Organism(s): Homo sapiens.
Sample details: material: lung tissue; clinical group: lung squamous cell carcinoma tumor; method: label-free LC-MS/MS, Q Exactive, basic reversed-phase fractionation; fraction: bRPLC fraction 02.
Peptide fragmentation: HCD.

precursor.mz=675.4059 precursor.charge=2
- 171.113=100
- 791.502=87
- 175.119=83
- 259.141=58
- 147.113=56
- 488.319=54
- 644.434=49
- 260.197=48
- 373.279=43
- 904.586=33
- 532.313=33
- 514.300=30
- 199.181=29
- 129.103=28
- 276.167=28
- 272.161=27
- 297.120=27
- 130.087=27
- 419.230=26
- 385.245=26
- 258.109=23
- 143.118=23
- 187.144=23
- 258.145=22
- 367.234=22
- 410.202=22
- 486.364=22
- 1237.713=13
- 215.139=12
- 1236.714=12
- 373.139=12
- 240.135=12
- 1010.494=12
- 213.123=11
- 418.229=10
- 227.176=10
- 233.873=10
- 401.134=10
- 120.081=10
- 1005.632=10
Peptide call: IGSSTLFSALLIK - almost certain
Formula: C63H108N14O18
Error: +0.5 ppm
Observed mass: 1348.797 Da
Stretches of unproven order: S8-A9
Peaks accounted for: 120.081 [imm. F] | 129.103 [y1-H2O] | 130.087 [y1-NH3] | 143.118 [a2] | 147.113 [y1] | 171.113 [b2] | 187.144 [internal TL-CO] | 199.181 [internal LL-CO] | 215.139 [internal TL] | 227.176 [internal LL] | 240.135 [b3-H2O] | 258.145 [b3] | 260.197 [y2] | 272.161 [internal SAL] | 373.279 [y3] | 385.245 [internal SALL] | 419.230 [internal LFSA] | 486.364 [y4] | 644.434 [y6] | 791.502 [y7] | 904.586 [y8] | 1005.632 [y9] | 1236.714 [y12] | 1237.713 [y12 M+1]